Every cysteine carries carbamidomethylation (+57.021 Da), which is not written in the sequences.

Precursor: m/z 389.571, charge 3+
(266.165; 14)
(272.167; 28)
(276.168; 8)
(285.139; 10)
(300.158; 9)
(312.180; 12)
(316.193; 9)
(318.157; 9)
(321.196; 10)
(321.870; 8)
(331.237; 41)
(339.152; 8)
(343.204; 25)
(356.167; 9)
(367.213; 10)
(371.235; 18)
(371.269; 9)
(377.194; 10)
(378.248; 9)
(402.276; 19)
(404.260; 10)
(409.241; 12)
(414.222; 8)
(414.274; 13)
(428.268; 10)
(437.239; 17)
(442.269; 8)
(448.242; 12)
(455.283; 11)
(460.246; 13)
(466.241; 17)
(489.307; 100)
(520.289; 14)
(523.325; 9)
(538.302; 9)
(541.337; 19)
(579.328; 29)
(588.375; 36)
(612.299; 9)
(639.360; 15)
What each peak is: b2 (266.17); y3 (331.24); a3 (367.21); int. ALVS (371.24); b3-18 (377.19); y4 (402.28); y9-18^2 (442.27); b4-18 (448.24); b4 (466.24); y5 (489.31); b5 (579.33); y6 (588.38)
Peptide matches:
#1 HKEALVSALAK (0.99)
Modifications: none
Elemental formula: C52H91N15O15
Share of listed intensity explained: 48%
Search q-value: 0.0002
Neutral mass: 1165.691 Da
Residues whose order the peaks leave open: H1-K2, E3-A4, L9-K11

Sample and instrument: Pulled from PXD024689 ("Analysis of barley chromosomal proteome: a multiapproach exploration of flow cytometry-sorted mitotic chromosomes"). Derived from Hordeum vulgare. The study characterises the proteome of barley mitotic metaphase chromosomes purified by flow cytometric sorting, testing several nuclease-assisted protein extraction and peptide fractionation protocols. Enrichment of chromosomal proteins was assessed against the original root-tip homogenate and the chromosome-depleted fraction. Recorded for this sample: strain: Morex. The digest was prepared with trypsin. The instrument used was maXis.